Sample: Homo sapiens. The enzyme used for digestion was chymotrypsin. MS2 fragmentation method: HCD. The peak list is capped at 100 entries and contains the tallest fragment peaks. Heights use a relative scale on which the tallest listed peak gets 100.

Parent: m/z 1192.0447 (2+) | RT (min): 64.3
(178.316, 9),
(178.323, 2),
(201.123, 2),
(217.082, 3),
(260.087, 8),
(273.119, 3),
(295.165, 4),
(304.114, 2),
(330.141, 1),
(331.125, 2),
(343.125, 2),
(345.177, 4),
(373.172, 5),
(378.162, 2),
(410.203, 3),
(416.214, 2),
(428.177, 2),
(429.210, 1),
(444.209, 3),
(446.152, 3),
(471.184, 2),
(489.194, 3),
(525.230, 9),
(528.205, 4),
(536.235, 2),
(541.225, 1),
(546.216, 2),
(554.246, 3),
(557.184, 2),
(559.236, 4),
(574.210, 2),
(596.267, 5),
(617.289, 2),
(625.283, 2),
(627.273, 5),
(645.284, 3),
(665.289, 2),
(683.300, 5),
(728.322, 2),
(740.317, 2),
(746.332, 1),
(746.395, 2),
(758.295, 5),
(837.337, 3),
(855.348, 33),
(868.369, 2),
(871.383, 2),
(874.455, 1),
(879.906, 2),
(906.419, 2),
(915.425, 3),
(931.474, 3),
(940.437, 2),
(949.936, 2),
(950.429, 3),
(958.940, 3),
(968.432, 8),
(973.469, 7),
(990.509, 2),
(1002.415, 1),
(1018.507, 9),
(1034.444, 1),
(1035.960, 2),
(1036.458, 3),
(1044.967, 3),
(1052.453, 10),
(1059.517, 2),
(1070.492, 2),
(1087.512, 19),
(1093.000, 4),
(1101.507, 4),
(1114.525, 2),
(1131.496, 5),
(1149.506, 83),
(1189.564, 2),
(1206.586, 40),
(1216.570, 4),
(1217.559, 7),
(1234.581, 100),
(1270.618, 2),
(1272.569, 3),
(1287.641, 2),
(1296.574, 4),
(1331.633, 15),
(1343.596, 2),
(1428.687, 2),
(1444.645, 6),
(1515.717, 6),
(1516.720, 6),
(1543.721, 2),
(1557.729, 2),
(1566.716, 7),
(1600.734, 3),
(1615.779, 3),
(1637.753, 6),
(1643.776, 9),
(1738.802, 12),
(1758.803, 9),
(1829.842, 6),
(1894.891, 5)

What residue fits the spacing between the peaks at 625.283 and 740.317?
Peak-to-peak difference 115.034; matches aspartate (D), residue mass 115.027.

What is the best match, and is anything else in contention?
{"SESGQGVTARNFPPSQDASGDLY": "99%"}

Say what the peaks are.
internal VT = 201.123, b2 = 217.082, internal SGD = 260.087, internal SGQ = 273.119, y2 = 295.165, b3 = 304.114, internal SGQG = 330.141, internal SQD = 331.125, b4-H2O = 343.125, internal SGDL = 373.172, internal PPSQ = 410.203, internal PSQD = 428.177, internal FPPS = 429.210, b5-H2O = 471.184, b5 = 489.194, internal PPSQD = 525.230, b6-H2O = 528.205, y5-H2O = 536.235, b6 = 546.216, y5 = 554.246, internal PPSQDA = 596.267, a7 = 617.289, y6 = 625.283, b7-H2O = 627.273, b7 = 645.284, b8-H2O = 728.322, y7 = 740.317, b8 = 746.332, y8 = 868.369, b17++ = 879.906, b18-H2O++ = 906.419, b18++ = 915.425, b19-H2O++ = 949.936, b19-NH3++ = 950.429, b19++ = 958.940, b10 = 973.469, y10-H2O = 1034.444, b21-H2O++ = 1035.960, b21-NH3++ = 1036.458, b21++ = 1044.967, y10 = 1052.453, a11 = 1059.517, b11-NH3 = 1070.492, b11 = 1087.512, b22-NH3++ = 1093.000, b22++ = 1101.507, y11-H2O = 1131.496, y11 = 1149.506, a12 = 1206.586, b12-H2O = 1216.570, b12-NH3 = 1217.559, b12 = 1234.581, y12 = 1296.574, b13 = 1331.633, b14 = 1428.687, b15 = 1515.717, b15 iso1 = 1516.720, y14 = 1566.716, a16 = 1615.779, y15 = 1637.753, b16 = 1643.776, y16 = 1738.802, b17 = 1758.803, b18 = 1829.842, y18 = 1894.891

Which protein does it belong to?
Immunoglobulin heavy constant alpha 1 (IGHA1, P01876), residues 42 to 64.